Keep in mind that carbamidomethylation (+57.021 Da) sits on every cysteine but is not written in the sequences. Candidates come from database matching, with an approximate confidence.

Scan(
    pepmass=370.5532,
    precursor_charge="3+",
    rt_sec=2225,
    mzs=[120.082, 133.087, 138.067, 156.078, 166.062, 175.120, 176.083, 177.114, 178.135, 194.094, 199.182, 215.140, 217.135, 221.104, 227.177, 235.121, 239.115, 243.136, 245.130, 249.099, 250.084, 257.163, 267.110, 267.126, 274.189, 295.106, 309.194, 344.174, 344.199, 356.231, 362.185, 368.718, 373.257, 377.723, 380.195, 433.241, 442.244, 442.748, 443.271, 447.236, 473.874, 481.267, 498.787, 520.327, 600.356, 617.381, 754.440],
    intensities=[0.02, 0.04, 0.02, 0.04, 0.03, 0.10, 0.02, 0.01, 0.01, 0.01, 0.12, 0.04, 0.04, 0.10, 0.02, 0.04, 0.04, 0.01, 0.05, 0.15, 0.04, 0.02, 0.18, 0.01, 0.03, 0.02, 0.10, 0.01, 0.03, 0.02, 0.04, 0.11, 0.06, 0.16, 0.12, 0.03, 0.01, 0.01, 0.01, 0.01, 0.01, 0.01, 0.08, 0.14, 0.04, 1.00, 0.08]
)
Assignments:
y1	175.120
y2	274.189
y3	373.257
y4	520.327
y5	617.381
y5^2+	309.194
y6	754.440
y6^2+	377.723
y7^2+	442.244
y8^2+	498.787
b2	227.177
y2-17	257.163
y3-17	356.231
y5-17	600.356
y7-18^2+	433.241
a2	199.182
int. LE-28	215.140
int. PF-28	217.135
int. HP	235.121
int. EH-28	239.115
int. LE	243.136
int. PF	245.130
int. EH-18	249.099
int. EH	267.110
int. PFV	344.199
int. LEH-18	362.185
int. LEH	380.195
imm. F	120.082
Interpretation: LLEHPFVVR [secure]
PTMs: none
Mass error: -1.4 ppm
Intensity explained: 83%
Protein match: mitogen-activated protein kinase kinase (LOC113494585, A0A7E5VKE0)
Residues: 354-362
Taxon: Trichoplusia ni
Precursor neutral mass: 1108.638 Da

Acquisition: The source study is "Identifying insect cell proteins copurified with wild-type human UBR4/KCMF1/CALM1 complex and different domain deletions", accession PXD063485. The biological material was derived from Trichoplusia ni. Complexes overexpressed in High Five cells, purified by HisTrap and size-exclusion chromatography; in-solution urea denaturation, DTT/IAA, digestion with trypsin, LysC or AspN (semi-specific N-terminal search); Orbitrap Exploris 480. Conditions of this sample: strain: High Five cells; material: purified recombinant human UBR4/KCMF1/CALM1 complex with copurified insect proteins; extract: HisTrap affinity and size-exclusion purification. Digestion protease: trypsin. Fragment spectra were generated by HCD and measured on Orbitrap Exploris 480.